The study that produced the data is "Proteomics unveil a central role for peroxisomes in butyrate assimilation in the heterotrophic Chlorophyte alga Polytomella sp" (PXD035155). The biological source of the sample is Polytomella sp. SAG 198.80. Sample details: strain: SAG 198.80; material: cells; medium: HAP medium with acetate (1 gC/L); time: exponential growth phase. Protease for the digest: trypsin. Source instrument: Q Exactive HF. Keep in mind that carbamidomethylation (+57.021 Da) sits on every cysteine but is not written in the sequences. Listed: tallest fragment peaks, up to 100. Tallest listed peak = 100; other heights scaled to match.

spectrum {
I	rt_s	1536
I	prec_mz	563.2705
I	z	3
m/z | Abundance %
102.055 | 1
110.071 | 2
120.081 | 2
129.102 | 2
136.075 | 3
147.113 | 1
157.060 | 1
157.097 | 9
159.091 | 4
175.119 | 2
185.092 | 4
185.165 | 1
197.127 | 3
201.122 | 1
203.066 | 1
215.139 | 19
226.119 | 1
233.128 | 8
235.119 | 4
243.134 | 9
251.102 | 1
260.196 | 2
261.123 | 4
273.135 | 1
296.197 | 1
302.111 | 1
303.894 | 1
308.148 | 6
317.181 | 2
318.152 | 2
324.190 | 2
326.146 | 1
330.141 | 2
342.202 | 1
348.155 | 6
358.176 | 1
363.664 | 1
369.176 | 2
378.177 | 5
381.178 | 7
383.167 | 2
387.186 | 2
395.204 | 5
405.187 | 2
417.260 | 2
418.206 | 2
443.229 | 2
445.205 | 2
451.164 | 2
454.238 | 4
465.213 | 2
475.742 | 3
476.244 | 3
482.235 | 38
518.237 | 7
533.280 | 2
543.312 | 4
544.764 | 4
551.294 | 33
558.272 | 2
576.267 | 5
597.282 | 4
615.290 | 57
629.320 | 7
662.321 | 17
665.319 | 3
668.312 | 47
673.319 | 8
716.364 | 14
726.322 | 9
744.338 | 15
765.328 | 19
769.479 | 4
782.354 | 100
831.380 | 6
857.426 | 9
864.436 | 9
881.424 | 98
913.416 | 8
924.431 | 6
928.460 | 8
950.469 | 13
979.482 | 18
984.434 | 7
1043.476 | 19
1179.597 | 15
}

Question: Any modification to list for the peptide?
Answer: Yes, the peptide carries oxidation on M13.

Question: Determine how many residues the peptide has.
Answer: Residues: 15.

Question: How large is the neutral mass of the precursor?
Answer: It comes to 1686.790 Da, via (m/z − 1.00728) × 3.

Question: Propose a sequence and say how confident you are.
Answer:
1. SPPYSLDALEPHM(+15.99)SK: 0.99

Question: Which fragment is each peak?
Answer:
- Imm-E, 102.055
- Imm-H, 110.071
- y1-H2O, 129.102
- Imm-Y, 136.075
- y1, 147.113
- a2, 157.097
- b2, 185.092
- y5++, 308.148
- y3-CH4SO, 317.181
- internal PYS-H2O, 330.141
- internal PYS, 348.155
- internal PPY, 358.176
- y6-H2O++, 363.664
- y3, 381.178
- internal SLDA, 387.186
- b4, 445.205
- y4-CH4SO, 454.238
- y4, 518.237
- y5-CH4SO, 551.294
- internal PYSLD, 576.267
- y5-H2O, 597.282
- y5, 615.290
- internal PPYSLD, 673.319
- y6-H2O, 726.322
- y6, 744.338
- b8, 831.380
- y7, 857.426
- y8, 928.460
- y9-CH4SO, 979.482
- y9, 1043.476
- y11-CH4SO, 1179.597

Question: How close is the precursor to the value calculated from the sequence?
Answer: Referenced to the computed m/z of 563.2714, the error is -1.6 ppm.

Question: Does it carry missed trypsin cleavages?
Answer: Missed cleavages: none.

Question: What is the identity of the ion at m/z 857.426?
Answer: For m/z 857.426, the assignment is y7: the last 7 residues (LEPHMSK), charge 1+.

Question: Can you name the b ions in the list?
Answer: b2, b4 and b8.